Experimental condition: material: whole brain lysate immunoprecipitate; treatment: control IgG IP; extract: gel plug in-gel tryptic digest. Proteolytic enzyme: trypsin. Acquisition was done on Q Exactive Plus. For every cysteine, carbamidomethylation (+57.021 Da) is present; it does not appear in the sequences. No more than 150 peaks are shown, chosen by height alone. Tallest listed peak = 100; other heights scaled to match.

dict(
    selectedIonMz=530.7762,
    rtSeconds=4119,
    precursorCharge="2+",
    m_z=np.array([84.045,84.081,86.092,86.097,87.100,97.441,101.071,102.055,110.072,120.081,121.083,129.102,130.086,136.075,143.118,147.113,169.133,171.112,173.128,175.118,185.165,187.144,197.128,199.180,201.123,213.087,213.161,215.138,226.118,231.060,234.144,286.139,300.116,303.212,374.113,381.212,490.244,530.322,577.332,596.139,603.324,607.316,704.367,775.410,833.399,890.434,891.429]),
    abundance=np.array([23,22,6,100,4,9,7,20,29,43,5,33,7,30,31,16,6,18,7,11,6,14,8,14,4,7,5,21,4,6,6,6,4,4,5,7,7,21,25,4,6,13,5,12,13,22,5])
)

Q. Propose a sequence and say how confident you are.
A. {"AVDATLMSPR": "very high, 99%"}

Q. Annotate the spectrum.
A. y1 175.118; y4 490.244; y5 603.324; y6 704.367; y7 775.410; y8 890.434; b2 171.112; b3 286.139; a2 143.118; L/I immonium 86.097; L/I immonium M+1 87.100; y8 M+1 891.429

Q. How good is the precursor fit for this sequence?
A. Expected m/z 530.7764; deviation -0.4 ppm.

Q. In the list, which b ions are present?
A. b2 and b3.

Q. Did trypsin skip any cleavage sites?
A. Missed sites: 0.

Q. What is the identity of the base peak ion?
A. Ion L/I immonium is the peak at m/z 86.097: the immonium ion of leucine or isoleucine.